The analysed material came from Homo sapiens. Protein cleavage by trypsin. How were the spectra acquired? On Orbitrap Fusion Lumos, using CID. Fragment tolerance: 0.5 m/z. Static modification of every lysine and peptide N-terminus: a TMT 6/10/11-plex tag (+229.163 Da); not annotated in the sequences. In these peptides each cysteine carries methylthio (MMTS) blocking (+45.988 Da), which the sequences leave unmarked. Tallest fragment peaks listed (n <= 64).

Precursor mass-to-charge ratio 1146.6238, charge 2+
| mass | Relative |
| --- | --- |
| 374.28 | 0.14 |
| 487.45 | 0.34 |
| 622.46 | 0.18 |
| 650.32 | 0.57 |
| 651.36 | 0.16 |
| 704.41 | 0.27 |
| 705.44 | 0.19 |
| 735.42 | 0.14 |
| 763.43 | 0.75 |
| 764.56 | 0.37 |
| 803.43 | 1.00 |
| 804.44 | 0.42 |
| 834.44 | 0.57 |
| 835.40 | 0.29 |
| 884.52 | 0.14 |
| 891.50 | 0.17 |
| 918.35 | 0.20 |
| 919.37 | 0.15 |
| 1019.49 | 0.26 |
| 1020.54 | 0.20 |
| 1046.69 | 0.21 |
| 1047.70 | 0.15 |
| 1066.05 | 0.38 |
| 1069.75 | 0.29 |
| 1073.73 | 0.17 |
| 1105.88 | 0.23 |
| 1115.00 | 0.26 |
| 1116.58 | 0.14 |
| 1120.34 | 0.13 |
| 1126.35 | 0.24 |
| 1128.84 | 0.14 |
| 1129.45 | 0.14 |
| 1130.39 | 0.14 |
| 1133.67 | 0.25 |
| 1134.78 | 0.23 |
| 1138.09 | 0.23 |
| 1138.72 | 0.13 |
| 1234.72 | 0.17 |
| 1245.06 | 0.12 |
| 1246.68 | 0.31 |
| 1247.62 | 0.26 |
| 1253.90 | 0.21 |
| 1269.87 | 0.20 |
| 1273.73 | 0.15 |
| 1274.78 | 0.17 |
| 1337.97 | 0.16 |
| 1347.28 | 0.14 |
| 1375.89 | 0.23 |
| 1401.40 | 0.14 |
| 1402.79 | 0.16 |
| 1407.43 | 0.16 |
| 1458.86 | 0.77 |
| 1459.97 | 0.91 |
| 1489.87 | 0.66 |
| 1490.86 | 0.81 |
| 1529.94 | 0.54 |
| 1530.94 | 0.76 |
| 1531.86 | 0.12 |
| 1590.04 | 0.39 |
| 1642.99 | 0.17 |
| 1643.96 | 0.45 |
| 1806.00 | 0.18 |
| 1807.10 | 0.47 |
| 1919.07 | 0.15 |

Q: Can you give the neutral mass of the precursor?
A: 2291.233 Da, which is the difference m/z − 1.00728 multiplied by 2.

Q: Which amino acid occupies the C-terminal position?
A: Arginine, written R.

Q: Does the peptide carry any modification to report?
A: No, there is none to report.

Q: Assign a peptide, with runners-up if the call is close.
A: {"GSIYLAGQNIQDVSLESLR": "99%"}

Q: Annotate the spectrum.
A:
374.28,b2
487.45,b3
622.46,a4
650.32,b4
651.36,b4 isotope
704.41,y6
735.42,a5
763.43,b5
764.56,b5 isotope
803.43,y7
804.44,y7 isotope
834.44,b6
835.40,b6 isotope
891.50,b7
918.35,y8
919.37,y8 isotope
1019.49,b8
1020.54,b8 isotope
1046.69,y9
1047.70,y9 isotope
1116.58,b9-NH3
1133.67,b9
1134.78,b9 isotope
1246.68,b10
1247.62,b10 isotope
1273.73,y11
1458.86,y13
1489.87,b12
1529.94,y14
1642.99,y15
1806.00,y16
1919.07,y17

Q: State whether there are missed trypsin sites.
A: It has none.

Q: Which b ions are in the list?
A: b2, b3, b4, b5, b6, b7, b8, b9, b10 and b12.